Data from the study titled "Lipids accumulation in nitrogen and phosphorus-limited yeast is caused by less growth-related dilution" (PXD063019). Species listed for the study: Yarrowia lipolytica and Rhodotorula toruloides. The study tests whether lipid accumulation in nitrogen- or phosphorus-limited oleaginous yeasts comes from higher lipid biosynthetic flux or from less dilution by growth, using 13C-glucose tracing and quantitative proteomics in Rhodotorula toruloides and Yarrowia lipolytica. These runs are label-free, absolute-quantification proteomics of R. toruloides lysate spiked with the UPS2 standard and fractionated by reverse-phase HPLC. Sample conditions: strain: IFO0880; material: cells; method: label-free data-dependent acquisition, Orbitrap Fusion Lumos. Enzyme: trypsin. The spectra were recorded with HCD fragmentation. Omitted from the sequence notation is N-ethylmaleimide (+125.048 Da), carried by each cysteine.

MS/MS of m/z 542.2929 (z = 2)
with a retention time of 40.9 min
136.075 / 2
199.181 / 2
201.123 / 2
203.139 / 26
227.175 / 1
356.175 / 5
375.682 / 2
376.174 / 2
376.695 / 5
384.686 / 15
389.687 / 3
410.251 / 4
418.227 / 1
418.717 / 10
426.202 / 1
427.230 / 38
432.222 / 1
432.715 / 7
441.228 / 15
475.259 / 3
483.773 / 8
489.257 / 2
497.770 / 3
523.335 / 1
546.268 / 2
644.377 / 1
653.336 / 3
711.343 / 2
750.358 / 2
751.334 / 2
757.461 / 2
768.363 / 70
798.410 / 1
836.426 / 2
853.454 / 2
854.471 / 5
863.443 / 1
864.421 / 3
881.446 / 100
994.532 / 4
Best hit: GPVRENDILA, probability 99%
Modified residues: none
Calculated monoisotopic mass: 1082.5720 Da
Precursor error: -0.7 ppm
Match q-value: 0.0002
Precursor neutral mass: 1082.571 Da
Ions assigned: 203.139 y2, 410.251 b4, 653.336 b6, 768.363 b7, 384.686 b7 2+, 881.446 b8, 441.228 b8 2+, 994.532 b9, 497.770 b9 2+, 750.358 b7-H2O, 751.334 b7-NH3, 375.682 b7-H2O 2+, 376.174 b7-NH3 2+, 863.443 b8-H2O, 864.421 b8-NH3, 432.222 b8-H2O 2+, 432.715 b8-NH3 2+, 489.257 b9-NH3 2+, 853.454 a8, 199.181 int IL-CO, 227.175 int IL, 711.343 int PVREND